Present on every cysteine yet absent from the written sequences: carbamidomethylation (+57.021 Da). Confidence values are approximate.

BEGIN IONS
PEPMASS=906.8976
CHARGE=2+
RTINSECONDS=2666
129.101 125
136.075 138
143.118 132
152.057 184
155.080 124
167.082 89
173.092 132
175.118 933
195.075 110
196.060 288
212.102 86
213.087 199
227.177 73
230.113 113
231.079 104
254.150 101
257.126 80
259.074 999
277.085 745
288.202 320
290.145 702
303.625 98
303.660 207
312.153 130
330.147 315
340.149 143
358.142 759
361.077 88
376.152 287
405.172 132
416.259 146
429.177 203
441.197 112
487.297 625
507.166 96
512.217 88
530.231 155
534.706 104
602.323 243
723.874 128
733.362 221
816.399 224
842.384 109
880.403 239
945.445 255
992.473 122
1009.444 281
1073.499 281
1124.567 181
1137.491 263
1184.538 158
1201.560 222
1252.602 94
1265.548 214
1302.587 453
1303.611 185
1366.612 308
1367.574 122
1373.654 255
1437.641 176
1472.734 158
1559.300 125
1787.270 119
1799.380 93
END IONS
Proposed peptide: EM(ox)VATQQEM(ox)MDAQLR (98%)
Chemical formula: C71H121N21O28S3
Explained intensity: 62%
Backbone bonds with an ion: 14 of 14
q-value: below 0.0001
Protein: NADH dehydrogenase [ubiquinone] 1 beta subcomplex subunit 7 (NDUFB7, P17568)
Precursor neutral mass: 1811.781 Da
Assigned peaks: 155.080 internal AT-H2O; 173.092 internal AT; 175.118 y1; 212.102 internal TQ-H2O; 213.087 b2-CH4SO; 230.113 internal TQ; 257.126 internal QQ; 259.074 b2-H2O; 277.085 b2; 288.202 y2; 312.153 b3-CH4SO; 358.142 b3-H2O; 376.152 b3; 416.259 y3; 429.177 b4-H2O; 487.297 y4; 530.231 b5-H2O; 602.323 y5; 733.362 y6; 816.399 y7-CH4SO; 842.384 y14^2; 880.403 y7; 945.445 y8-CH4SO; 1009.444 y8; 1073.499 y9-CH4SO; 1137.491 y9; 1201.560 y10-CH4SO; 1265.548 y10; 1366.612 y11; 1437.641 y12

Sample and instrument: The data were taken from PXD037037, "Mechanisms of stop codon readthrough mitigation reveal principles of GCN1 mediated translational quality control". Species listed for the study: Caenorhabditis elegans and Homo sapiens. The protease used was trypsin. Spectra were recorded on Q Exactive HF using HCD fragmentation.